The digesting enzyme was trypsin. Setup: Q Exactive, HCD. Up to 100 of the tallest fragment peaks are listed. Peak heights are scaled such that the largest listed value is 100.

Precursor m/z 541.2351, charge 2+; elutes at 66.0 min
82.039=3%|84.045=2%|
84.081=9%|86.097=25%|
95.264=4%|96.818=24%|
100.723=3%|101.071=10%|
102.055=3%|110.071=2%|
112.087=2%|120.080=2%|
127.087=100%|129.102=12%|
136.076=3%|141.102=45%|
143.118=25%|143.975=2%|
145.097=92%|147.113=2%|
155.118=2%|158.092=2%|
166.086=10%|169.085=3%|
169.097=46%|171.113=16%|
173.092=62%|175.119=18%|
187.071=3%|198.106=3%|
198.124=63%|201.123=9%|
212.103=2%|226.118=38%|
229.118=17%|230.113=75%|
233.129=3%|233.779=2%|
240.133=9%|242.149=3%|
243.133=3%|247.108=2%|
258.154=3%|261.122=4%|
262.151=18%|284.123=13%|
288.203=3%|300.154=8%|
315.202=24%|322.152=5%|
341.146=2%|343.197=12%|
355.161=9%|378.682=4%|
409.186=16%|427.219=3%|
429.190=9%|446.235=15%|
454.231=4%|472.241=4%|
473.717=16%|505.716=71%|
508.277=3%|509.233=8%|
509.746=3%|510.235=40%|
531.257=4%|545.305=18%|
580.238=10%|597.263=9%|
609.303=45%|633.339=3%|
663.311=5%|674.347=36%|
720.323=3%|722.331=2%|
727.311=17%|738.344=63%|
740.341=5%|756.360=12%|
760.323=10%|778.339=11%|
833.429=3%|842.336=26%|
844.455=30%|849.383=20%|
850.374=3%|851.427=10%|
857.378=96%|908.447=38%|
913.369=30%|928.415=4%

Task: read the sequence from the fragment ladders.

For the precursor at m/z 541.2351 in charge state 2+, the neutral mass is 1080.456 Da.

y series read C-terminus first; origin at water plus a proton (19.018):
y1 175.119: +156.101 = R
y2 322.152: +147.033 = M(+15.99)
y4 580.238: +258.086 = a mass that would fit E + E
y5 727.311: +147.073 = F
y6 842.336: +115.025 = D
y7 913.369: +71.033 = A
From the last y ion to the intact peptide (MH+): 168.09 = possibly A + P (order not shown)

Stepping through the b ions from the N-terminus, beginning from a proton (1.007):
b2 169.097: +168.090 = possibly A + P (order not shown)
b3 240.133: +71.036 = A
b4 355.161: +115.028 = D
b? 760.323: +405.162 = a gap (residues unknown)
Going from the last b ion to the whole peptide (MH+ minus water): 303.13 = possibly M(+15.99) + R (order not shown)

The steps fix [gap 168.090]ADF[gap 258.086]M(+15.99)R, where a mass stands for residues that they leave open.

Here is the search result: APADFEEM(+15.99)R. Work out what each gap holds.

168.090 Da is AP, whose residues add up to 168.090.
258.086 Da is EE, whose residues add up to 258.085.
The peptide's calculated mass is 1080.455 Da.

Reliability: 99%
Assignments:
- E-H2O immonium, 84.045
- E immonium, 102.055
- R-NH3 immonium, 112.087
- F immonium, 120.080
- a2, 141.102
- y1-NH3, 158.092
- b2, 169.097
- y1, 175.119
- b3, 240.133
- y2-CH4SO, 258.154
- y2, 322.152
- b4, 355.161
- y8-CH4SO 2+, 473.717
- y8 2+, 505.716
- p-CH4SO 2+, 509.233
- y4, 580.238
- y5-CH4SO, 663.311
- y5, 727.311
- b7, 760.323
- y6-CH4SO, 778.339
- y6, 842.336
- y7, 913.369